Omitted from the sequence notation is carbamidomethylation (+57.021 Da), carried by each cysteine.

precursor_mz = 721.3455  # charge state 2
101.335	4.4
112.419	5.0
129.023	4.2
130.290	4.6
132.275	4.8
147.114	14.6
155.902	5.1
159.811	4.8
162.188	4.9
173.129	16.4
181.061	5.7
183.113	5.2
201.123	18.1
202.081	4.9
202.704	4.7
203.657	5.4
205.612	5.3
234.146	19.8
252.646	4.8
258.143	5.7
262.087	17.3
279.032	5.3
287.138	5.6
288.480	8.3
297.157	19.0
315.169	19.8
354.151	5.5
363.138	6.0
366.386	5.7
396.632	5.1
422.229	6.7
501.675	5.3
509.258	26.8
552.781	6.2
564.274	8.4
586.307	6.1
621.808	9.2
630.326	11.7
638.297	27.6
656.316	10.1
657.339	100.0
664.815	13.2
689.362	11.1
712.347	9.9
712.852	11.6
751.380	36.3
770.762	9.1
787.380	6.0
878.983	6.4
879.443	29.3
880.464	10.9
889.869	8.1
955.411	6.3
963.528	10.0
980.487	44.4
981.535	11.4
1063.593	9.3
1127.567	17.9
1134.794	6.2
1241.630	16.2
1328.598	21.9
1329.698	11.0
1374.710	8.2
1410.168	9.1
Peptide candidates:
1) ISNM(ox)TQLESSTSK (confident)
Formula: C57H100N16O25S
Calculated monoisotopic mass: 1440.6766 Da
Explained intensity: 48%
Cleavages seen: 11 of 12
Taxon: Homo sapiens
Stretches of unproven order: S10-T11
Marked peaks: 147.114 [y1], 234.146 [y2], 422.229 [y4], 509.258 [y5], 638.297 [y6], 751.380 [y7], 879.443 [y8], 980.487 [y9], 564.274 [y10 2+], 1328.598 [y12], 664.815 [y12 2+], 201.123 [b2], 315.169 [b3], 183.113 [b2-H2O], 297.157 [b3-H2O], 787.380 [b7-NH3], 173.129 [a2], 712.347 [p-H2O 2+], 202.081 [int. SN], 262.087 [int. NM(ox)], 712.852 [p-H2O 2+ iso1]

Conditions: Organism(s): Homo sapiens. MS/MS fragmentation: HCD.